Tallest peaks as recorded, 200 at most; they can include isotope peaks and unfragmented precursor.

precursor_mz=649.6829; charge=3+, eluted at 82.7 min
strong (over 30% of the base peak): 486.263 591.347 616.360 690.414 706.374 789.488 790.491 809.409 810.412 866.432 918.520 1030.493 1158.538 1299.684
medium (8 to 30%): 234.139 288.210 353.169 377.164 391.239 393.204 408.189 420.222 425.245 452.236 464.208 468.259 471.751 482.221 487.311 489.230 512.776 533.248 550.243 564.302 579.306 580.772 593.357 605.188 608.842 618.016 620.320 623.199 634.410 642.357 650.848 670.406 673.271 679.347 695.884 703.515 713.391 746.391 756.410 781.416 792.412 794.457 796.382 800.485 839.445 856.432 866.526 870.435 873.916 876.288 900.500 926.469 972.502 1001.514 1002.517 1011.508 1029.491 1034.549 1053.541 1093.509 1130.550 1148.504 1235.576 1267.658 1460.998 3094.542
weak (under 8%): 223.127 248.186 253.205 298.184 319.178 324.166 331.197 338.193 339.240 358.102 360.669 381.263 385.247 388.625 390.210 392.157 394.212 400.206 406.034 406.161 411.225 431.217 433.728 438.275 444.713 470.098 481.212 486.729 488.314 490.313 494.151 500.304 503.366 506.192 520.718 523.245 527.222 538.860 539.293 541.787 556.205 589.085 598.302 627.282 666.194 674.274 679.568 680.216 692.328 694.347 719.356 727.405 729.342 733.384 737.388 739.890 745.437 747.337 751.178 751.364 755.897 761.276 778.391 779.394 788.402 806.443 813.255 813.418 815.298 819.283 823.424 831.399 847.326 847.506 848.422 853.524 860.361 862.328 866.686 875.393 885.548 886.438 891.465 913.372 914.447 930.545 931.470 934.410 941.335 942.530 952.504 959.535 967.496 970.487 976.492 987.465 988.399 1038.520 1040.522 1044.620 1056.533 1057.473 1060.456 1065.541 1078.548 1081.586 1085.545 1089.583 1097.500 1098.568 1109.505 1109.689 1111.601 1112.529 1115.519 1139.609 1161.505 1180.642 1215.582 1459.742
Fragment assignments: {"391.239": "y3 +FPK", "591.347": "y5 +TV", "690.414": "y6 +V", "789.488": "y7 +V", "918.520": "y8 +E", "1081.586": "y9 +Y", "1267.658": "y11 +EG", "486.263": "b4", "809.409": "b7 +PPE", "866.432": "b8 +G", "433.728": "b8++", "1029.491": "b9 +Y", "1158.538": "b10 +E", "900.500": "y16-H2O++", "468.259": "b4-H2O", "848.422": "b8-H2O", "781.416": "a7", "790.491": "y7 13C", "810.412": "b7 13C"}
Top candidate: ERVTPPEGYEVVTVFPK
Estimated probability: 99%
Cleavages seen: 9 of 16 | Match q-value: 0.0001 | Order not fixed by the main ion series: E1-T4, T13-V14, F15-K17

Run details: The biological source of the sample is Homo sapiens. The digestion used trypsin. Spectrometer: timsTOF Pro 2.